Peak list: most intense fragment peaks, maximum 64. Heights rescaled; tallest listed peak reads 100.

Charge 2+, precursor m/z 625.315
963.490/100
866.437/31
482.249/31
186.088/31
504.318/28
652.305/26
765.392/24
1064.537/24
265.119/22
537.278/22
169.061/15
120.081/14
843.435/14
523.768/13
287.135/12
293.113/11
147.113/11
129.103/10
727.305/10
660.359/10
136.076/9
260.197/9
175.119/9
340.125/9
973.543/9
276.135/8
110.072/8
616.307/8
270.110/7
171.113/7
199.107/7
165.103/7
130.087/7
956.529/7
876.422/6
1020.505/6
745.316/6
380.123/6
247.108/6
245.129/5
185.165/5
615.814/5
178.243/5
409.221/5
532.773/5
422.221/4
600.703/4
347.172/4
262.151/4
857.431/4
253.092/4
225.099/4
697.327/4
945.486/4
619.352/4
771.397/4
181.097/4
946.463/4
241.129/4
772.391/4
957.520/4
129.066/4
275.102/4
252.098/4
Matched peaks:
y1 +R 175.12
y2 +S 262.15
y3 +F 409.22
y4 +Q 537.28
y5 +D 652.31
y6 +L 765.39
y7 +T 866.44
y8 +P 963.49
y8^2 482.25
y9 +T 1064.54
y9^2 532.77
b2 +GQ 186.09
b3 +T 287.14
y8-H2O 945.49
y8-NH3 946.46
y9-H2O^2 523.77
b2-NH3 169.06
b3-NH3 270.11
prec-H2O^2 616.31
int. TP-CO 171.11
int. TP-H2O 181.10
int. TP 199.11
int. QF 276.14
Imm-F 120.08
Peptide matches:
  GQTPTLDQFSR: 99%
PTMs: none; Molecular formula: C53H84N16O19; Theoretical neutral mass: 1248.6099 Da; Share of listed intensity explained: 59%; Bonds covered: 9 of 10; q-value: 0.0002

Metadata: Origin (species): Moorella thermoacetica ATCC 39073. Sample conditions: strain: ATCC 39073. The digesting enzyme was trypsin. The spectra come from Orbitrap Fusion Lumos, and fragmentation was by HCD.